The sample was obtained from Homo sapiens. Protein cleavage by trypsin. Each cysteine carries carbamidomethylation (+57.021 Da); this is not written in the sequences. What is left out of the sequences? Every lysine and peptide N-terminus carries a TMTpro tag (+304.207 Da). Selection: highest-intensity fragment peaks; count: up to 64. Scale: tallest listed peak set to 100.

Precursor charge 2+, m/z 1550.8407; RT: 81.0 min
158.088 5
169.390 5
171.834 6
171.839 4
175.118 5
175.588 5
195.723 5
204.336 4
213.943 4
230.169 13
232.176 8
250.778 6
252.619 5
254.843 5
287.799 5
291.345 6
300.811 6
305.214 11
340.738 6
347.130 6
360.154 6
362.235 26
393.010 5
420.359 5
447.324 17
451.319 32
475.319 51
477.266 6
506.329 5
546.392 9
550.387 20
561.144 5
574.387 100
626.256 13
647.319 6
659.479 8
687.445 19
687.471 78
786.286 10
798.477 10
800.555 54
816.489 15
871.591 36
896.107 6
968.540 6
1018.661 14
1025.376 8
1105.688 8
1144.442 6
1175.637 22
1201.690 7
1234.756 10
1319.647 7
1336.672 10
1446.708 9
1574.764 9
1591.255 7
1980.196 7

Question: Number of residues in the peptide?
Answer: 21 residues long.

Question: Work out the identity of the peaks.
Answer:
451.319 y1
550.387 y2
687.445 y3
816.489 y4
1175.637 y7
362.235 b1
475.319 b2
574.387 b3
687.471 b4
800.555 b5
871.591 b6
1018.661 b7
1105.688 b8
798.477 y4-H2O
1446.708 y9-NH3
1574.764 y10-NH3
447.324 a2
546.392 a3
659.479 a4
360.154 int(PFD)
626.256 int(PFDEH)
305.214 cleaved tag

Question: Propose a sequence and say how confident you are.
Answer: GLVLIAFSQYLQQCPFDEHVK - secure, 99%

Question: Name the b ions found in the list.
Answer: b1, b2, b3, b4, b5, b6, b7 and b8.

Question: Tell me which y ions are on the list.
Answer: y1, y2, y3, y4 and y7.

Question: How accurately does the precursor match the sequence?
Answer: Since the calculated m/z is 1550.8429, the error works out to -1.4 ppm.